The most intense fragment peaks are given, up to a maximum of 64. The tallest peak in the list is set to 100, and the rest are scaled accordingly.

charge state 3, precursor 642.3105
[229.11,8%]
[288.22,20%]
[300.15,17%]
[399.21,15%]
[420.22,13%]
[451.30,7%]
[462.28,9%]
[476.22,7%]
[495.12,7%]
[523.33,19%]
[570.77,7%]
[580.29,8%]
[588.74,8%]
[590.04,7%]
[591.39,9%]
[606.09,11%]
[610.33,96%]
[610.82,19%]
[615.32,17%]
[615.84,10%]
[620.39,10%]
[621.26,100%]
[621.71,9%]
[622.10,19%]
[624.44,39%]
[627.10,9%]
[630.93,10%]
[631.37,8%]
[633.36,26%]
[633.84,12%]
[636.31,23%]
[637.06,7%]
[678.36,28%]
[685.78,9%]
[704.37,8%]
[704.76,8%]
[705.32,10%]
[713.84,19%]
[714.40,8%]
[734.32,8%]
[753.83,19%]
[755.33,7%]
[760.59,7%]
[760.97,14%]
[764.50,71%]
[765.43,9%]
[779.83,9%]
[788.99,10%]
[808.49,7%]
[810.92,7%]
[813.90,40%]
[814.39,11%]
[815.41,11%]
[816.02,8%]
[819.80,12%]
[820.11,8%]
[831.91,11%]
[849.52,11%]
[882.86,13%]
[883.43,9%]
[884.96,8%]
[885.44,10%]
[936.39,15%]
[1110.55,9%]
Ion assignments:
462.28 y4
591.39 y5
678.36 y6
815.41 y7
495.12 y9²⁺
621.26 b3
734.32 b4
936.39 b6
1110.55 b8
624.44 b9²⁺
788.99 b12²⁺
615.32 b9-H2O²⁺
779.83 b12-H2O²⁺
636.31 prec-H2O³⁺
Proposed sequence: [TMTpro]-SDNLSDSSHSEISSR
Confidence: very high, 99%
Intensity explained: 29%
Cleavages seen: 8 of 14
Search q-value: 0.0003
Source protein: Rap guanine nucleotide exchange factor 6 (RAPGEF6, Q8TEU7)
Species: Homo sapiens
Neutral mass: 1923.910 Da

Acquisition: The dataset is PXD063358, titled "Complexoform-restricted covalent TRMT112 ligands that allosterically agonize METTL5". The analysed material came from Homo sapiens. The sample: strain: Ramos; material: cells; extract: streptavidin enrichment of probe-labelled proteins (protein-directed ABPP); method: TMT multiplex, MS3, Orbitrap; multiplexed conditions: DMSO or competitors FWG-1A, FWG-1B, FWG-2A, FWG-2B (50 µM, 3 h) followed by alkyne probes FWG-3A, FWG-3B, FWG-4A, FWG-4B (10 µM, 1 h); fraction: 03. The peptides come from proteins digested with trypsin. Fragmentation was carried out by CID. Fragment m/z values are accurate only to about 0.5.